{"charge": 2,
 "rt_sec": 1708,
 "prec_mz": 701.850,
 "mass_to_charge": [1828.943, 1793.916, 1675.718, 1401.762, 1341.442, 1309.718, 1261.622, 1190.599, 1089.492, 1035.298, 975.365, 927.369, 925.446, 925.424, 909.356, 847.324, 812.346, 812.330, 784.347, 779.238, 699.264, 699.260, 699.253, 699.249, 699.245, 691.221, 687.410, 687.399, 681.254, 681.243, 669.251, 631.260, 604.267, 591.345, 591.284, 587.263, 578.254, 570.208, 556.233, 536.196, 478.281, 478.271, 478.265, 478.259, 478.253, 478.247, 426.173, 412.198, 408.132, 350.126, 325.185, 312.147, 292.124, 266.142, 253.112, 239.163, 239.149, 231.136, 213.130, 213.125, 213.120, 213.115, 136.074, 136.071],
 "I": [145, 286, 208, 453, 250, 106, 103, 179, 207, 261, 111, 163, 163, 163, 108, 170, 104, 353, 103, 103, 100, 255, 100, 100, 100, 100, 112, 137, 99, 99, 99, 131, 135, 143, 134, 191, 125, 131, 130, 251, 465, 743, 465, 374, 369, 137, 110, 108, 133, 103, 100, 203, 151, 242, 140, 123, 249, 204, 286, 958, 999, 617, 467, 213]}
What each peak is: 213.13 [y2 +PP], 478.27 [y5 +PPA], 591.35 [y6 +I], 408.13 [b3 +EDY], 536.20 [b5 +AG], 699.26 [b6 +Y], 812.35 [b7 +I], 925.42 [b8 +I], 681.25 [b6-H2O], 784.35 [a7], 136.07 [immonium Y]
Call: EDYAGYIIPPAPP, 99%
Matched intensity: 21%; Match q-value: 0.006; Source protein: Sorting nexin-6 (SNX6, Q9UNH7); Species: Homo sapiens; Observed mass: 1401.685 Da; Residues whose order the peaks leave open: E1-Y3, A4-G5, P9-A11

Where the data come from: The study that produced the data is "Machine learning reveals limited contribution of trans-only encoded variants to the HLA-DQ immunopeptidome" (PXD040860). Taxonomy: Homo sapiens. Sample details: run type: fraction series; strain: IHW09061; material: HLA-homozygous B lymphoblastoid cells; medium: RPMI with 15% fetal bovine serum and sodium pyruvate; extract: HLA-DQ-bound peptides (SPVL3 antibody affinity eluate); fraction: RP-HPLC fraction 23. No protease was added before measurement. Run on TripleTOF 5600.